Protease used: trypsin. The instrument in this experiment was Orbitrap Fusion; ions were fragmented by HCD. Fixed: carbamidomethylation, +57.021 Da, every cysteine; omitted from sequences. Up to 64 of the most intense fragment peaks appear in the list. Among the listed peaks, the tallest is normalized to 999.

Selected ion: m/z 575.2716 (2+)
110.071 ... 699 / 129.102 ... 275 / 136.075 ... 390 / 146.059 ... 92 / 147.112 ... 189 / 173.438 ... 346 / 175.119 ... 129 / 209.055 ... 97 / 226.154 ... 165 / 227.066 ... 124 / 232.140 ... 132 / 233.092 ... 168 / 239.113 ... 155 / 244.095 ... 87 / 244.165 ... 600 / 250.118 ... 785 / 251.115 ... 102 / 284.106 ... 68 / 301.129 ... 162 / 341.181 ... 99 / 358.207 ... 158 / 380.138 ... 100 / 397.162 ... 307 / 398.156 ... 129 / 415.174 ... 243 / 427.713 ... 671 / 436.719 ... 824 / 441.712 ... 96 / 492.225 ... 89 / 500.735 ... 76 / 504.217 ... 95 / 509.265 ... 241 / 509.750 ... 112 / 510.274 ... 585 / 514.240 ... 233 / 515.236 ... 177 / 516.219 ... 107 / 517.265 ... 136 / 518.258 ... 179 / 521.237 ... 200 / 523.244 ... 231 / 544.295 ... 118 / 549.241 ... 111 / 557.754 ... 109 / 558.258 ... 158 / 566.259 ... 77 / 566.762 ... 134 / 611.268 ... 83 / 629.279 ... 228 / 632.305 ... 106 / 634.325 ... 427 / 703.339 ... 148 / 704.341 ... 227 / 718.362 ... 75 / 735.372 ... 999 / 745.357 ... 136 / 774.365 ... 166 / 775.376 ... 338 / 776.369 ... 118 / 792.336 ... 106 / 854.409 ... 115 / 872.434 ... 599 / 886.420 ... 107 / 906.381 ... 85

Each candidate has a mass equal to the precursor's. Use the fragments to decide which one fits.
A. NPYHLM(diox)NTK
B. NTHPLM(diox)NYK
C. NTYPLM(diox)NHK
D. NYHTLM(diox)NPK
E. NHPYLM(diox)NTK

D. b and y ions that find a matching peak: 3 for A, 2 for B, 2 for C, 13 for D and 2 for E.

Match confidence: probable, 90%
Peak labels: 735.372 = y6, 436.719 = y7++, 250.118 = a2, 110.071 = Imm-H, 427.713 = y7-H2O++, 244.165 = y2, 872.434 = y7, 634.325 = y5, 136.075 = Imm-Y, 397.162 = b3-H2O, 129.102 = y1-H2O, 415.174 = b3, 521.237 = y4, 147.112 = y1, 518.258 = y8++, 226.154 = y2-H2O, 301.129 = int(YH), 358.207 = y3, 239.113 = int(HT), 566.762 = precursor-NH3++, 854.409 = y7-H2O, 516.219 = b4, 792.336 = b6, 341.181 = y3-NH3, 504.217 = y4-NH3, 906.381 = b7, 566.259 = precursor-H2O++